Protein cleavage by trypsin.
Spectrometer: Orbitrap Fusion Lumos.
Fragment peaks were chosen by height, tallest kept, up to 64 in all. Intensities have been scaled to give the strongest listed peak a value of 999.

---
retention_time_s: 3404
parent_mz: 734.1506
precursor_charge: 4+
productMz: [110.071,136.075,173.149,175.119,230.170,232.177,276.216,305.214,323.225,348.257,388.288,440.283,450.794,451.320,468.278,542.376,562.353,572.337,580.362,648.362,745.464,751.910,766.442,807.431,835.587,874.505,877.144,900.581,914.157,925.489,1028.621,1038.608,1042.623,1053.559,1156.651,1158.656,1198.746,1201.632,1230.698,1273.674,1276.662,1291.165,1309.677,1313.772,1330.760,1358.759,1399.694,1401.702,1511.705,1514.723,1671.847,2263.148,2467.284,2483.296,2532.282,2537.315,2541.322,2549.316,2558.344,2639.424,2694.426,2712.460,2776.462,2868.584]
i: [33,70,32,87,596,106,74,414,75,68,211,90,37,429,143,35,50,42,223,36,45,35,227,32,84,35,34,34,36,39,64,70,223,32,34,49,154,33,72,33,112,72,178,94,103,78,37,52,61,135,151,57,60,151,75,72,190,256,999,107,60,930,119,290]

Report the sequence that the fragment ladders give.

Since the precursor at m/z 734.1506 has charge 4+, its neutral mass is 2932.573 Da.

Start at 19.018 (water plus a proton) and follow the y series from the C-terminus:
y1 451.320: +432.302 = K(+304.21)
y2 580.362: +129.042 = E
y3 766.442: +186.080 = W
y4 1198.746: +432.304 = K(+304.21)
y5 1313.772: +115.026 = D
Step from the final y ion to the whole peptide (MH+): 1619.81 = a gap, left open

Starting from a proton (1.007), the b series reads from the N-terminus:
b1 468.278: +467.271 = Y with the terminal +304.21
b2 900.581: +432.303 = K(+304.21)
b ion 1230.698: +330.117 = a gap, left open
b ion 1358.759: +128.061 = Q

b 1358.759 plus y 1313.772 differs from the neutral mass plus two protons by 262.06 = tentatively D + M(+15.99), order unknown

Together the steps give [+304.2071]-YK[+304.2071][gap 330.117]Q[gap 262.06]DK[+304.2071]WEK[+304.2071], with each open stretch written as its mass.

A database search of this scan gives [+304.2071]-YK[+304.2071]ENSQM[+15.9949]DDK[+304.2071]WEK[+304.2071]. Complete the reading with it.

330.117 = ENS (calculated 330.118)
262.06 = M[+15.9949]D (calculated 262.062)
Peptide mass: 2932.575 Da (calculated).

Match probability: 0.99
Peak assignments:
imm(Y) 136.075
tag ion 305.214
a1 440.283
b2++ 450.794
y1 451.320
b1 468.278
y2-H2O 562.353
b4++ 572.337
y2 580.362
y3 766.442
b2 900.581
y4 1198.746
b5 1230.698
y5 1313.772
a6 1330.760
b6 1358.759
b9-CH4SO 1671.847